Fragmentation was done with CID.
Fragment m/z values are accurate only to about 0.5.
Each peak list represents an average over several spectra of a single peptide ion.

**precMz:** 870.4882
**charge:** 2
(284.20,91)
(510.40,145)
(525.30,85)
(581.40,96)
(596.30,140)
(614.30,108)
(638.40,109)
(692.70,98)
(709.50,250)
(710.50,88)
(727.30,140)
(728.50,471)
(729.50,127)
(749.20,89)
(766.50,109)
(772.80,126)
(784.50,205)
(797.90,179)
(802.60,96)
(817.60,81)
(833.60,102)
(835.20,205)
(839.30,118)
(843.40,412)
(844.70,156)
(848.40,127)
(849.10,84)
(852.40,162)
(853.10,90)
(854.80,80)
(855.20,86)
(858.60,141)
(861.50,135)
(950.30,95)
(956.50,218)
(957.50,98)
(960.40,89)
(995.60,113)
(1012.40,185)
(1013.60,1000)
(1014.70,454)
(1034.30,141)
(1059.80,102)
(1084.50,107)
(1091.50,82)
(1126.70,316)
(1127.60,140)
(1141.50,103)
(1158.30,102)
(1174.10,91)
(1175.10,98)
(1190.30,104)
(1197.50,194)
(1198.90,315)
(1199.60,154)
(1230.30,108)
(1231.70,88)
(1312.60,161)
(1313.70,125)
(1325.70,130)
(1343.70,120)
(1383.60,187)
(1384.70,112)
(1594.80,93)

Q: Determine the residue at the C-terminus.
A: K = lysine.

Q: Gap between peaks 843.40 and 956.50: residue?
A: Peak-to-peak difference 113.10; matches leucine or isoleucine (L/I), residue mass 113.08.

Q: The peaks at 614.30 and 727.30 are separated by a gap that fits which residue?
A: The peaks are 113.00 apart, matching leucine or isoleucine (L/I) with residue mass 113.08.

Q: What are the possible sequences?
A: ATAIADALGLDFALIHK
Assignment confidence: 99%
Other candidates: none found

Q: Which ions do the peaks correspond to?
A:
- y9, 1013.60
- y6, 728.50
- y9 isotope, 1014.70
- y7, 843.40
- y10, 1126.70
- y8, 956.50
- b9 or y15²⁺, 784.50
- y16²⁺, 835.20
- y11, 1197.50
- y13, 1383.60
- b11, 1012.40
- y12, 1312.60
- y4, 510.40
- b7-H2O, 596.30
- b8, 727.30
- y10 isotope, 1127.60
- precursor-H2O²⁺, 861.50
- b14-H2O, 1325.70
- y6 isotope, 729.50
- y12 isotope, 1313.70
- b14, 1343.70
- y13 isotope, 1384.70
- b7, 614.30
- b12-H2O, 1141.50
- y8 isotope, 957.50
- y5, 581.40
- y2, 284.20
- y14²⁺, 749.20
- b6-H2O, 525.30